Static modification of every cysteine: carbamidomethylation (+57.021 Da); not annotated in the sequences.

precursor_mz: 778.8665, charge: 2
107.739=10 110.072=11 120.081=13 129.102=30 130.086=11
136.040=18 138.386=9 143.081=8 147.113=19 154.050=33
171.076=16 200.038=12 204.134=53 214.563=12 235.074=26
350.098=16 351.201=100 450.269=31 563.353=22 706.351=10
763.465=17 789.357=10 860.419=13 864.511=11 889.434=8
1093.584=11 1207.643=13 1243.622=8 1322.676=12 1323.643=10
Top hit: SM[+15.9949]DNDNTSLLVFGK (prob. 99%)
Mods: oxidation on M2
Molecular formula: C65H105N17O25S
Calculated monoisotopic mass: 1555.7188 Da
Mass error: -0.2 ppm
Explained intensity: 70%
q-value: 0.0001
Observed mass: 1555.718 Da
Order taken from the database: S1-M2, D5-N6, S8-L9
Fragment annotation:
120.081  immonium F
129.102  y1-H2O+
130.086  y1-NH3+
147.113  y1+
171.076  b2-CH4SO+
204.134  y2+
235.074  b2+
350.098  b3+
351.201  y3+
450.269  y4+
563.353  y5+
763.465  y7+
864.511  y8+
1093.584  y10+
1207.643  y11+
1322.676  y12+

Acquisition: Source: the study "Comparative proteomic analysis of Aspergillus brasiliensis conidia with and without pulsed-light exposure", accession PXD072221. Sample origin: Aspergillus brasiliensis CBS 101740. Proteins were digested with trypsin. The instrument in this experiment was Q Exactive HF.